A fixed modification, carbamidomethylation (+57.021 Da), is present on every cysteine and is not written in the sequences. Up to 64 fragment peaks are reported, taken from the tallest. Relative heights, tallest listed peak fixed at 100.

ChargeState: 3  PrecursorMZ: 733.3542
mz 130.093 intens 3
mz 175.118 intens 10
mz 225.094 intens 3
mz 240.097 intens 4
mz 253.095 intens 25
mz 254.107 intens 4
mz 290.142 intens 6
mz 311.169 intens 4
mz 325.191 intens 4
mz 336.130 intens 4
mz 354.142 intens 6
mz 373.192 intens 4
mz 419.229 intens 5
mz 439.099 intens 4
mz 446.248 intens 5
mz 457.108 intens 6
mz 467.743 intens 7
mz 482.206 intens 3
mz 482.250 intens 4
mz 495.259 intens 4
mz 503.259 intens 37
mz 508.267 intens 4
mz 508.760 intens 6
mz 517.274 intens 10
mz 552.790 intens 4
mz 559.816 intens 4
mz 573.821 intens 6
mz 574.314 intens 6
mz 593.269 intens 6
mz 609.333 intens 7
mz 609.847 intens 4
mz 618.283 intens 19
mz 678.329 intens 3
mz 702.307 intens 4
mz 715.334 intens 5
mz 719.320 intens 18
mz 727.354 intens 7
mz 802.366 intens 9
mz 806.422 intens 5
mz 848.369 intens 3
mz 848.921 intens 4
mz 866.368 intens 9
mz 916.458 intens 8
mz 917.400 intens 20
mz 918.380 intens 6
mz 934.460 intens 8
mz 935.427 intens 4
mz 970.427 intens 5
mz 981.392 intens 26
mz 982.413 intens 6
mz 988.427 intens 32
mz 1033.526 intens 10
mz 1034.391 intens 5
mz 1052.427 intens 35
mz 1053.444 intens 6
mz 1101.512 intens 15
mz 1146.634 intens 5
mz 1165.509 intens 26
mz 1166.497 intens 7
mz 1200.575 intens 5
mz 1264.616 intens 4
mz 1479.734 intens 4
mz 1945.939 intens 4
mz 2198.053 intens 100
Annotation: 175.118 [y1]; 225.094 [a2]; 253.095 [b2]; 290.142 [y2]; 336.130 [b3-H2O]; 354.142 [b3]; 467.743 [b8²⁺]; 503.259 [y5]; 508.267 [b9-H2O²⁺]; 508.760 [b9-NH3²⁺]; 517.274 [b9²⁺]; 573.821 [b10²⁺]; 609.333 [b11²⁺]; 618.283 [y6]; 702.307 [y7-NH3]; 719.320 [y7]; 727.354 [parent-H2O³⁺]; 802.366 [y8-CH4SO]; 806.422 [b7]; 848.369 [y8-H2O]; 866.368 [y8]; 916.458 [b8-H2O]; 917.400 [y9-CH4SO]; 934.460 [b8]; 981.392 [y9]; 988.427 [y10-CH4SO]; 1033.526 [b9]; 1052.427 [y10]; 1101.512 [y11-CH4SO]; 1146.634 [b10]; 1165.509 [y11]; 1479.734 [b13]; 1945.939 [y18]; 2198.053 [parent]
Match: DHTKPVQQVLADM[+15.9949]TN[+0.9840]GGVDR, firm
Mods: oxidation on M13 and deamidation on N15 | Share of listed intensity explained: 79% | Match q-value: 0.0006 | Stretches of unproven order: D1-H2, K4-Q7, G16-V18

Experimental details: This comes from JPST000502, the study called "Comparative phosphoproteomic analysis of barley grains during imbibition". The study asks how after-ripening, which reduces grain dormancy, changes phosphosignaling in barley embryos during water imbibition. Freshly harvested and after-ripened half-grains were imbibed for 0, 1, 3 and 10 h, and the phosphoproteomes of the dissected embryos were compared. Conditions of this sample: organism: Hordeum vulgare; strain: Golden Promise; material: embryo; extract: phosphopeptide enrichment (HAMMOC, titania). Digestion enzyme: trypsin. The spectra were recorded on TripleTOF 5600.